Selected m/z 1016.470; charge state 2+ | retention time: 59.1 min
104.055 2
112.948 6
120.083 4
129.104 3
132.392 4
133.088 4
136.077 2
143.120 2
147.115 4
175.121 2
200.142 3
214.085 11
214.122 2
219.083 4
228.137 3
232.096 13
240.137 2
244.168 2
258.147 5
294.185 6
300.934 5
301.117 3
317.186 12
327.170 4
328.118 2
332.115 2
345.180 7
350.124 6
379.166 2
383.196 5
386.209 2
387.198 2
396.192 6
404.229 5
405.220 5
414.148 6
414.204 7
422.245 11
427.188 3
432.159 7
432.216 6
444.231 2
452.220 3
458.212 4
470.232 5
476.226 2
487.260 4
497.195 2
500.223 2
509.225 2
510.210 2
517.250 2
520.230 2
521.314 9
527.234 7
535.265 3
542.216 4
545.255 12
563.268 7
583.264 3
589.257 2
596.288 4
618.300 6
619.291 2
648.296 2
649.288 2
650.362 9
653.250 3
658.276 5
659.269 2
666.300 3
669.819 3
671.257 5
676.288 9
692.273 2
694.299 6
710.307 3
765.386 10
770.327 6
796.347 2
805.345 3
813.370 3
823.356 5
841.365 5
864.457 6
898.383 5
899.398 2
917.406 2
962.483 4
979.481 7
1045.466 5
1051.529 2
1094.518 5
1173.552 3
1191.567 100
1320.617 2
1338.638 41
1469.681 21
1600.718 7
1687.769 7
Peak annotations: 1191.567 = y10, 1338.638 = y11, 1469.681 = y12, 232.096 = b3, 317.186 = a4, 214.085 = b3-H2O, 422.245 = y3, 765.386 = y6, 650.362 = y5, 676.288 = b7-H2O, 521.314 = y4, 345.180 = b4, 414.204 = b5-H2O, 1687.769 = y14, 979.481 = y8, 1600.718 = y13, 864.457 = y7, 694.299 = b7, 294.185 = y2, 350.124 = int. SMM, 432.216 = b5, 258.147 = int. SGL, 823.356 = b8-H2O, 671.257 = int. PDDVDE, 1094.518 = y9, 405.220 = y3-NH3, 841.365 = b8, 219.083 = int. SM, 542.216 = int. PDDVD, 327.170 = b4-H2O, 596.288 = y10++, 120.083 = imm. F, 147.115 = y1, 669.819 = y11++, 666.300 = a7, 1173.552 = y10-H2O, 200.142 = int. VQ-CO, 129.104 = y1-H2O, 427.188 = int. PDDV, 228.137 = int. VQ, 813.370 = a8, 497.195 = int. SMMF, 104.055 = imm. M, 1320.617 = y11-H2O, 240.137 = int. SGL-H2O, 328.118 = int. PDD, 332.115 = int. SMM-H2O
Possible sequences:
- SSGLSMMFPDDVDEVQFK - 99%
Protein's organism: Leuconostoc gasicomitatum
Measured neutral mass: 2030.925 Da
Stretches of unproven order: S1-G3

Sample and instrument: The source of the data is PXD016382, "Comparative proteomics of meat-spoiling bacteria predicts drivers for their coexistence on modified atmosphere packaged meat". Experimental condition: material: bacterial cells; medium: meat simulation medium; time: exponential growth phase. Digestion: trypsin. Instrument: Q Exactive HF-X, HCD.